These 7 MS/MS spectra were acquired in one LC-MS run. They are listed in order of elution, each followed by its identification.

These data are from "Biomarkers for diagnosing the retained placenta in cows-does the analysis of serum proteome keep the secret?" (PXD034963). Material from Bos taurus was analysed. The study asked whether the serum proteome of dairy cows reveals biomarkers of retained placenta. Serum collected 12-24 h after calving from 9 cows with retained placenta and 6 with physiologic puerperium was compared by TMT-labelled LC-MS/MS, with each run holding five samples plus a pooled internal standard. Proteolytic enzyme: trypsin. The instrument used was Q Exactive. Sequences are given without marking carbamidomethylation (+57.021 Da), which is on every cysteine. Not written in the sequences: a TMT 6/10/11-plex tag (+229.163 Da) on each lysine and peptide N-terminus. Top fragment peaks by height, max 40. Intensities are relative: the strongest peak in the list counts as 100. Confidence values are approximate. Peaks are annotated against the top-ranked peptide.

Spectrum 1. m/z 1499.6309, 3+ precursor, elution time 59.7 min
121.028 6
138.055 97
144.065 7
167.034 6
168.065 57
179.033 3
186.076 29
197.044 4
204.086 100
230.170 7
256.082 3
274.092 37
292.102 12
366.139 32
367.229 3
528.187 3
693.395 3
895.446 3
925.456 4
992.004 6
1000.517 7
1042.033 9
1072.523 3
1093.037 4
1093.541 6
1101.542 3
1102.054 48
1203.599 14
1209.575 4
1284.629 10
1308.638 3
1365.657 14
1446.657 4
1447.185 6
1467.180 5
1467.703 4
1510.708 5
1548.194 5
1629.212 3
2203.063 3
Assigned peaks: 138.055 HexNAc fragment oxonium | 144.065 HexNAc fragment oxonium | 168.065 HexNAc-2H2O oxonium | 186.076 HexNAc-H2O oxonium | 204.086 HexNAc oxonium | 230.170 cleaved tag | 274.092 NeuAc-H2O oxonium | 292.102 NeuAc oxonium | 366.139 HexHexNAc oxonium | 367.229 b1 | 528.187 Hex2HexNAc oxonium | 925.456 b6 | 1000.517 Y0^2+ | 1072.523 b7 | 1102.054 Y1^2+ | 1203.599 Y2^2+ | 1209.575 b8 | 1284.629 Y3^2+ | 1308.638 b9 | 1365.657 Y4^2+ | 1446.657 Y5^2+ | 1510.708 b11
Candidate peptides:
* HTEQAEFHVSDN[Glycan:HexNAc4Hex5NeuAc3]K as its M+1 isotope | fairly confident
Bonds covered: 6 of 12

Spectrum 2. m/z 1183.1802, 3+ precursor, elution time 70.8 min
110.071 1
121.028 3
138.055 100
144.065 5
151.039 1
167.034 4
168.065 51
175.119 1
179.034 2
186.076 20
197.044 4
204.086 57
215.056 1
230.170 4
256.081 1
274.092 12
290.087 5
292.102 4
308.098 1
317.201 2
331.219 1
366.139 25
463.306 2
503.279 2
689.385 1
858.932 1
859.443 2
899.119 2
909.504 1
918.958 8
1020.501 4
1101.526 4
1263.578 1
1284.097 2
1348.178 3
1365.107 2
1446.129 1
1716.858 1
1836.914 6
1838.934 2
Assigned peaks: 138.055 HexNAc fragment oxonium | 144.065 HexNAc fragment oxonium | 168.065 HexNAc-2H2O oxonium | 175.119 y1 | 186.076 HexNAc-H2O oxonium | 204.086 HexNAc oxonium | 230.170 cleaved tag | 274.092 NeuAc-H2O oxonium | 292.102 NeuAc oxonium | 317.201 b1 | 366.139 HexHexNAc oxonium | 503.279 b2 | 918.958 Y1^2+ | 1020.501 Y2^2+ | 1101.526 b8 | 1263.578 Y5^2+ | 1836.914 Y1
Candidate peptides:
* SWPAVGNCSSAIR, glycosylated (about 1914 Da of glycan, composition uncertain) | fairly confident

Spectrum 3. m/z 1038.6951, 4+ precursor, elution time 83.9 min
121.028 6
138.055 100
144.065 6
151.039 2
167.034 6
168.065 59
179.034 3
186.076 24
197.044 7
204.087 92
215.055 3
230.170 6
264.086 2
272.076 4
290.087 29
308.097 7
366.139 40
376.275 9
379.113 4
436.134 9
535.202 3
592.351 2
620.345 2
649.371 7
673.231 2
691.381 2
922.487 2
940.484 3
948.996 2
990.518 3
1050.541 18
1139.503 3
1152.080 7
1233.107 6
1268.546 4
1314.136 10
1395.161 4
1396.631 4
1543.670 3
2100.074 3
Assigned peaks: 138.055 HexNAc fragment oxonium | 144.065 HexNAc fragment oxonium | 168.065 HexNAc-2H2O oxonium | 186.076 HexNAc-H2O oxonium | 204.087 HexNAc oxonium | 230.170 cleaved tag | 290.087 NeuGc-H2O oxonium | 308.097 NeuGc oxonium | 366.139 HexHexNAc oxonium | 376.275 y1 | 592.351 y3 | 649.371 y4 | 922.487 y6 | 948.996 Y0^2+ | 1050.541 Y1^2+ | 1152.080 Y2^2+ | 1233.107 Y3^2+ | 1314.136 Y4^2+ | 1395.161 Y5^2+ | 2100.074 Y1
Candidate peptides:
* N[Glycan:HexNAc4Hex7NeuGc1]SSLCALCIGSEK as its M+1 isotope | fairly confident
Bonds covered: 4 of 12

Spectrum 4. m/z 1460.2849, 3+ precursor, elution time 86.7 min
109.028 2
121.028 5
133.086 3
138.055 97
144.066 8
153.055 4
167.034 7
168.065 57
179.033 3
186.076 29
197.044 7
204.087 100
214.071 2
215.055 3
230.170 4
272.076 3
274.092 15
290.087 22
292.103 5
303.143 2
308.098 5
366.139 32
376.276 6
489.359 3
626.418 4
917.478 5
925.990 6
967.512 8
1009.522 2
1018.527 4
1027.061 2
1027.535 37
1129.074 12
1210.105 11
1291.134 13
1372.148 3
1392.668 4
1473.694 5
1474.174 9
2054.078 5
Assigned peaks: 138.055 HexNAc fragment oxonium | 144.066 HexNAc fragment oxonium | 168.065 HexNAc-2H2O oxonium | 186.076 HexNAc-H2O oxonium | 204.087 HexNAc oxonium | 230.170 cleaved tag | 274.092 NeuAc-H2O oxonium | 290.087 NeuGc-H2O oxonium | 292.103 NeuAc oxonium | 308.098 NeuGc oxonium | 366.139 HexHexNAc oxonium | 376.276 y1 | 489.359 y2 | 626.418 y3 | 925.990 Y0^2+ | 1027.535 Y1^2+ | 1129.074 Y2^2+ | 1210.105 Y3^2+ | 1291.134 Y4^2+ | 1372.148 Y5^2+ | 2054.078 Y1
Candidate peptides:
* NENFN[Glycan:HexNAc4Hex5NeuAc1NeuGc2]FTEHLK | fairly confident
Bonds covered: 3 of 10

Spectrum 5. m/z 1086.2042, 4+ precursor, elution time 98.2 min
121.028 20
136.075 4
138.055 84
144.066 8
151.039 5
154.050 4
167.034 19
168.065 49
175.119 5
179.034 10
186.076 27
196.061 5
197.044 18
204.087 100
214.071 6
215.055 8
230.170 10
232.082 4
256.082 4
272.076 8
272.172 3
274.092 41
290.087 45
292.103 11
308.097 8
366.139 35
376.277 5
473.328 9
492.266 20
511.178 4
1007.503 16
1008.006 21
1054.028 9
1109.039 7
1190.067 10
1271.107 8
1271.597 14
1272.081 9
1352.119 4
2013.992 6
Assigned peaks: 136.075 Y immonium | 138.055 HexNAc fragment oxonium | 144.066 HexNAc fragment oxonium | 168.065 HexNAc-2H2O oxonium | 175.119 y1 | 186.076 HexNAc-H2O oxonium | 204.087 HexNAc oxonium | 230.170 cleaved tag | 272.172 y2 | 274.092 NeuAc-H2O oxonium | 292.103 NeuAc oxonium | 366.139 HexHexNAc oxonium | 492.266 b2 | 1007.503 Y1^2+ | 1008.006 Y1^2+ isotope | 1109.039 Y2^2+ | 1190.067 Y3^2+ | 1271.107 Y4^2+ | 1352.119 Y5^2+ | 2013.992 Y1
Candidate peptides:
* FDPVTGEVNSTYPR with an N-glycan of about 2530 Da, composition not settled, taking the precursor as the M+1 isotope peak | fairly confident

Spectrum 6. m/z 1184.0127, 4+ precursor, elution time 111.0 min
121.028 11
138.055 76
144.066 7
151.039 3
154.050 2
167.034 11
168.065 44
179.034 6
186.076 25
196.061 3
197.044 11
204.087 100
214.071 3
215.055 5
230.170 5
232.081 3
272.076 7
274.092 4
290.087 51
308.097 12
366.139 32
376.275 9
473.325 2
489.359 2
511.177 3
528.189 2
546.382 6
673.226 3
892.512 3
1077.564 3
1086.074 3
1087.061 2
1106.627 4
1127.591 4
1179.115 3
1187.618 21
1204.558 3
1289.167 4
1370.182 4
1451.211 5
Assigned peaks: 138.055 HexNAc fragment oxonium | 144.066 HexNAc fragment oxonium | 168.065 HexNAc-2H2O oxonium | 186.076 HexNAc-H2O oxonium | 204.087 HexNAc oxonium | 230.170 cleaved tag | 290.087 NeuGc-H2O oxonium | 308.097 NeuGc oxonium | 366.139 HexHexNAc oxonium | 376.275 y1 | 489.359 y2 | 528.189 Hex2HexNAc oxonium | 546.382 y3 | 892.512 y6 | 1086.074 Y0^2+ | 1187.618 Y1^2+ | 1370.182 Y3^2+ | 1451.211 Y4^2+
Candidate peptides:
* SNYELNDTLSQMGIK, glycosylated (about 2561 Da of glycan, composition uncertain), taking the precursor as the M+1 isotope peak | fairly confident

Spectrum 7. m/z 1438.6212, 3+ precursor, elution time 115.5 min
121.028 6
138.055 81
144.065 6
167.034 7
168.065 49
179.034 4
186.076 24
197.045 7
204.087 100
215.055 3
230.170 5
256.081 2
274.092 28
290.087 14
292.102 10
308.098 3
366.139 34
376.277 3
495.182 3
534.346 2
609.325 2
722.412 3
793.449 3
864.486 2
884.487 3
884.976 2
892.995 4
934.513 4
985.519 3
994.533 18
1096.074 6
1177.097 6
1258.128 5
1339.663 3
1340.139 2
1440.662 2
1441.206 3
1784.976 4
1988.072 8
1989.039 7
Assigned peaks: 138.055 HexNAc fragment oxonium | 144.065 HexNAc fragment oxonium | 168.065 HexNAc-2H2O oxonium | 186.076 HexNAc-H2O oxonium | 204.087 HexNAc oxonium | 230.170 cleaved tag | 274.092 NeuAc-H2O oxonium | 290.087 NeuGc-H2O oxonium | 292.102 NeuAc oxonium | 308.098 NeuGc oxonium | 366.139 HexHexNAc oxonium | 376.277 y1 | 534.346 y3 | 609.325 b3 | 722.412 b4 | 793.449 b5 | 864.486 b6 | 892.995 Y0^2+ | 994.533 Y1^2+ | 1096.074 Y2^2+ | 1177.097 Y3^2+ | 1258.128 Y4^2+ | 1784.976 Y0 | 1988.072 Y1
Candidate peptides:
* TFMLAASWN[Glycan:HexNAc4Hex5NeuAc1NeuGc2]GTK as its M+1 isotope | fairly confident
Bonds covered: 6 of 11